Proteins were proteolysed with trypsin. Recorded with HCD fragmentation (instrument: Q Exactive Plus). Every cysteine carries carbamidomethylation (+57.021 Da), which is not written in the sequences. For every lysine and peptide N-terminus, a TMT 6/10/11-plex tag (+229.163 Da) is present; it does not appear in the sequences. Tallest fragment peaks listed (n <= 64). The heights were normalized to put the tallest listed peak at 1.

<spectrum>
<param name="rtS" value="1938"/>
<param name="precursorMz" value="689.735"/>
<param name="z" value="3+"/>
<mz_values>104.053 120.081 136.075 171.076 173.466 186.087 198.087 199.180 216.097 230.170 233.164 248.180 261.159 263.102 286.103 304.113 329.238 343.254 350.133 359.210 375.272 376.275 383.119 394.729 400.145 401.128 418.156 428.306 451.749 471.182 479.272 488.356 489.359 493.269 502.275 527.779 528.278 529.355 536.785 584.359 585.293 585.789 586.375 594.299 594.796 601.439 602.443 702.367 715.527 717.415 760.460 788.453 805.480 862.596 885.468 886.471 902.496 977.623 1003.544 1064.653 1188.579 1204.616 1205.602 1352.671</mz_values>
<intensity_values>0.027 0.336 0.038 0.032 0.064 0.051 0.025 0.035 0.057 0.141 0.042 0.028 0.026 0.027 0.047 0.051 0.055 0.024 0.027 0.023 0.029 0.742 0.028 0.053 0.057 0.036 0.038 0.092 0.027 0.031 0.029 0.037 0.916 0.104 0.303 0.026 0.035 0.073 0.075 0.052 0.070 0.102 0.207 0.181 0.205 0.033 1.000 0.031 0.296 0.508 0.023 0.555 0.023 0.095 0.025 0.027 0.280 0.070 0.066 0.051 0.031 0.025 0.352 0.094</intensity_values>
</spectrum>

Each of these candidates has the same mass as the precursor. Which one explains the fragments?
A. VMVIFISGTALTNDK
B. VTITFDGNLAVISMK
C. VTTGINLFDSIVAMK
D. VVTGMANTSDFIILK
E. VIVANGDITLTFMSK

VVTGMANTSDFIILK, choice D.

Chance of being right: 99%
Explained peaks: {"104.053": "imm. M", "120.081": "imm. F", "186.087": "int(AN)", "198.087": "int(NT-H2O)", "216.097": "int(NT)", "230.170": "intact tag", "233.164": "int(FI-CO)", "261.159": "int(FI)", "263.102": "int(DF)", "286.103": "int(TSD-H2O)", "304.113": "int(TSD)", "329.238": "b1", "350.133": "int(SDF)", "376.275": "y1", "418.156": "int(NTSD)", "428.306": "b2", "489.359": "y2", "529.355": "b3", "586.375": "b4", "602.443": "y3", "715.527": "y4", "717.415": "b5", "760.460": "a6", "788.453": "b6", "862.596": "y5", "885.468": "b7-NH3", "886.471": "b7-NH3 13C", "902.496": "b7", "977.623": "y6", "1003.544": "b8", "1064.653": "y7", "1188.579": "b10-NH3", "1205.602": "b10", "1352.671": "b11"}